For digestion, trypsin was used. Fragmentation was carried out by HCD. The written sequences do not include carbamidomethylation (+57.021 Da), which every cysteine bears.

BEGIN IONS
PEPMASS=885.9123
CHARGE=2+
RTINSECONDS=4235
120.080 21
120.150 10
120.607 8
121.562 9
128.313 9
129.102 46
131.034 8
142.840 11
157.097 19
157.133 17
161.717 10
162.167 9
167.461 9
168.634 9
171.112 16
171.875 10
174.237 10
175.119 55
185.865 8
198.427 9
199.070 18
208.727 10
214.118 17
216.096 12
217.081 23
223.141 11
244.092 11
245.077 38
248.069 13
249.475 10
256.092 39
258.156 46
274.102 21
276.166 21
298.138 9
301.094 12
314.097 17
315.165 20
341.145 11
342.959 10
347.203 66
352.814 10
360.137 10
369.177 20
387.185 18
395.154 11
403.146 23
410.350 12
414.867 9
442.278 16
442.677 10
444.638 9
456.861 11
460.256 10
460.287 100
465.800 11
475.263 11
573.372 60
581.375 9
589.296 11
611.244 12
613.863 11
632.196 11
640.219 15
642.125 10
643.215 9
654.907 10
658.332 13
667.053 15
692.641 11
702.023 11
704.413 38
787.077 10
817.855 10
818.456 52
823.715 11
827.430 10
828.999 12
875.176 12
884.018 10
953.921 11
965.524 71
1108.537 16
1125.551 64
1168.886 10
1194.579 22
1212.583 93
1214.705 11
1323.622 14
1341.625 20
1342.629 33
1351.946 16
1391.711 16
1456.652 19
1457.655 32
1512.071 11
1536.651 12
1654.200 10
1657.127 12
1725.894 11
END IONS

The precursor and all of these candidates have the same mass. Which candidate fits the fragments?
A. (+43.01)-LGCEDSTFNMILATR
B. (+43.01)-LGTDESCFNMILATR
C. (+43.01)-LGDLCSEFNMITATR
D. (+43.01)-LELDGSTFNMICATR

B fits best. Count of matched b and y ions: 10 for A, 15 for B, 5 for C and 4 for D.

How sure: 99%
Fragment matches: Imm-F at 120.08 | a1 at 129.10 | b1 at 157.10 | y1 at 175.12 | int. TD-H2O at 199.07 | b2 at 214.12 | int. TD at 217.08 | int. DE at 245.08 | int. SC at 248.07 | int. GTD-H2O at 256.09 | y2-H2O at 258.16 | int. GTD at 274.10 | y2 at 276.17 | b3 at 315.17 | y3 at 347.20 | int. GTDE at 403.15 | y4-H2O at 442.28 | y4 at 460.29 | y5 at 573.37 | y6 at 704.41 | y7 at 818.46 | y8 at 965.52 | y9 at 1125.55 | y10-H2O at 1194.58 | y10 at 1212.58 | y11-H2O at 1323.62 | y11 at 1341.63 | y11+i at 1342.63 | y12 at 1456.65 | y12+i at 1457.66